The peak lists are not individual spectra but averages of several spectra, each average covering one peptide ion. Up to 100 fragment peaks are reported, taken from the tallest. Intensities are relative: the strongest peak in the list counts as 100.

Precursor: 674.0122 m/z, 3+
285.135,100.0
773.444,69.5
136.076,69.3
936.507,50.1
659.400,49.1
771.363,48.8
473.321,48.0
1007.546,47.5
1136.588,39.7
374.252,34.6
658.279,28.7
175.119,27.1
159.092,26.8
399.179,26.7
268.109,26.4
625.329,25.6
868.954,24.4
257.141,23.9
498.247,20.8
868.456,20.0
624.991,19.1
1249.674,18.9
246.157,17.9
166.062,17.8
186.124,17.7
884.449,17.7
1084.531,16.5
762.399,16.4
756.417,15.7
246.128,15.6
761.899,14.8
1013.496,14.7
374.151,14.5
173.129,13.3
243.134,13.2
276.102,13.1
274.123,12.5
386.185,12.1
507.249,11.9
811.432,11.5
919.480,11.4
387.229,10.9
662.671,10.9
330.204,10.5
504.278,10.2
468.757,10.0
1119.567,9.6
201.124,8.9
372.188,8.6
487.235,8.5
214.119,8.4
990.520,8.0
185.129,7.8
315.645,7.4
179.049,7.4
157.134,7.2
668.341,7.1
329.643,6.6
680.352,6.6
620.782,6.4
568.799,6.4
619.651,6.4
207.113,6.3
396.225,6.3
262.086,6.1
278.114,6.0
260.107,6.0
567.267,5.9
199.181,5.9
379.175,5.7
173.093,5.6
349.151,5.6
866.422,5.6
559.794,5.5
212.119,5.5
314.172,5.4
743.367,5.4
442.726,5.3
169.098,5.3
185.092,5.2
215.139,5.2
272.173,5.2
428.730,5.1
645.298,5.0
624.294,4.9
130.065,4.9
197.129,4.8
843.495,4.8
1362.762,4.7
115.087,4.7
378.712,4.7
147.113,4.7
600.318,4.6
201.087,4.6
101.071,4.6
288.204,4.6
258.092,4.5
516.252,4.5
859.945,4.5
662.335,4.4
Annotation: 175.119 y1+, 246.157 y2+, 374.252 y3+, 473.321 y4+, 659.400 y5+, 330.204 y5++, 773.444 y6+, 387.229 y6++, 936.507 y7+, 468.757 y7++, 1007.546 y8+, 504.278 y8++, 1136.588 y9+, 568.799 y9++, 1249.674 y10+, 1362.762 y11+, 761.899 y12++, 811.432 y13++, 868.456 y14++, 624.991 y15+++, 285.135 b2+, 399.179 b3+, 498.247 b4+, 658.279 b5+, 329.643 b5++, 771.363 b6+, 386.185 b6++, 884.449 b7+, 442.726 b7++, 1013.496 b8+, 507.249 b8++, 1084.531 b9+, 624.294 b10++, 756.417 y6-NH3+, 378.712 y6-NH3++, 919.480 y7-NH3+, 990.520 y8-NH3+, 1119.567 y9-NH3+, 559.794 y9-H2O++, 859.945 y14-NH3++, 257.141 a2+, 743.367 a6+, 668.341 precursor-NH3+++, 173.093 internal-EA-CO, 186.124 internal-NV-CO, 201.087 internal-EA, 214.119 internal-NV, 215.139 internal-LE-CO, 243.134 internal-LE, 246.128 internal-C[+57.0215]L-CO, 260.107 internal-VC[+57.0215], 274.123 internal-C[+57.0215]L, 278.114 internal-YN, 314.172 internal-LEA, 349.151 internal-AYN, 374.151 internal-NVC[+57.0215], 487.235 internal-NVC[+57.0215]L, 516.252 internal-C[+57.0215]LLE, 136.076 imm. Y, 159.092 imm. W, 625.329 y15+++ 13C, 762.399 y12++ 13C, 868.954 y14++ 13C
Top candidate: FHNVC[+57.0215]LLEAYNWVKAR (almost certain)
Modified residues: carbamidomethylation on C5 | Calculated monoisotopic mass: 2019.0149 Da | From protein: Dual specificity protein phosphatase 14 (DUSP14, O95147) | Residues: 129-144 | Stretches of unproven order: none

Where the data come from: Sampled organism(s): Homo sapiens. The fragmentation method was HCD.